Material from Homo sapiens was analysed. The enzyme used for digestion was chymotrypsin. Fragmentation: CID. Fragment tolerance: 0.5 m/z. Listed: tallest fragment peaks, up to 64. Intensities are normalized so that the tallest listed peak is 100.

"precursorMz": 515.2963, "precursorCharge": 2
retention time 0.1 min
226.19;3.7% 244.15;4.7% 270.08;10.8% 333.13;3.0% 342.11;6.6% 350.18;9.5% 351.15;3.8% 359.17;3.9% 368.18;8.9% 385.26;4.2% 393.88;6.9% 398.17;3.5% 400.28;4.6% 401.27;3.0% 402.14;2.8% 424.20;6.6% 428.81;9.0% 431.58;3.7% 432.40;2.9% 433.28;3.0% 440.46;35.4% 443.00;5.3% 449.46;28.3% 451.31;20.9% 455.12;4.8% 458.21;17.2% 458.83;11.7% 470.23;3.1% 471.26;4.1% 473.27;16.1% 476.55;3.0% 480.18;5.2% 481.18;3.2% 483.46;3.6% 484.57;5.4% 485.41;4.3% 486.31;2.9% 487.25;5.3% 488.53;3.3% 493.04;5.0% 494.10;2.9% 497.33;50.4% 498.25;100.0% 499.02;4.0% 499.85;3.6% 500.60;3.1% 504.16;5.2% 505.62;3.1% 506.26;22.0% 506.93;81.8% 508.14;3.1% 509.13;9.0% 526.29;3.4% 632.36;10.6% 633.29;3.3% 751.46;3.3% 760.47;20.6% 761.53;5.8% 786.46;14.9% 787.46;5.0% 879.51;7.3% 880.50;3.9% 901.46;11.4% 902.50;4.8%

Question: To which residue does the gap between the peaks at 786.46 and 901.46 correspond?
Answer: The separation is 115.00, consistent with aspartate (D) at residue mass 115.03.

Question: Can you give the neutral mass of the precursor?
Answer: The neutral mass is 1028.578 Da, from (m/z − 1.00728) × 2.

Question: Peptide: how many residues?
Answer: Number of residues: 8.

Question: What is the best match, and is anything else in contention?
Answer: KDFLKKHN
Est. probability: 0.99

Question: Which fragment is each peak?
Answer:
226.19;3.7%[b2-H2O] 244.15;4.7%[b2] 270.08;10.8%[y2] 333.13;3.0%[?] 342.11;6.6%[?] 350.18;9.5%[?] 351.15;3.8%[?] 359.17;3.9%[?] 368.18;8.9%[?] 385.26;4.2%[?] 393.88;6.9%[?] 398.17;3.5%[y3] 400.28;4.6%[?] 401.27;3.0%[?] 402.14;2.8%[?] 424.20;6.6%[?] 428.81;9.0%[?] 431.58;3.7%[?] 432.40;2.9%[?] 433.28;3.0%[?] 440.46;35.4%[b7-H2O^2+] 443.00;5.3%[?] 449.46;28.3%[b7^2+] 451.31;20.9%[y7^2+] 455.12;4.8%[?] 458.21;17.2%[?] 458.83;11.7%[?] 470.23;3.1%[?] 471.26;4.1%[?] 473.27;16.1%[?] 476.55;3.0%[?] 480.18;5.2%[?] 481.18;3.2%[?] 483.46;3.6%[?] 484.57;5.4%[?] 485.41;4.3%[?] 486.31;2.9%[?] 487.25;5.3%[b4-NH3] 488.53;3.3%[?] 493.04;5.0%[?] 494.10;2.9%[?] 497.33;50.4%[?] 498.25;100.0%[?] 499.02;4.0%[?] 499.85;3.6%[?] 500.60;3.1%[?] 504.16;5.2%[?] 505.62;3.1%[?] 506.26;22.0%[precursor-H2O^2+] 506.93;81.8%[?] 508.14;3.1%[?] 509.13;9.0%[?] 526.29;3.4%[y4] 632.36;10.6%[b5] 633.29;3.3%[b5 M+1] 751.46;3.3%[?] 760.47;20.6%[b6] 761.53;5.8%[b6 M+1] 786.46;14.9%[y6] 787.46;5.0%[y6 M+1] 879.51;7.3%[b7-H2O] 880.50;3.9%[?] 901.46;11.4%[y7] 902.50;4.8%[y7 M+1]

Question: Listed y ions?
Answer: y2, y3, y4, y6 and y7.

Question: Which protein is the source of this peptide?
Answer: Pepsin A-4 (PGA4, P0DJD7), residues 39 to 46; number of other genes with the same peptide: 2.

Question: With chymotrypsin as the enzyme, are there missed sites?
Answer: After F3 and L4; 2 in total.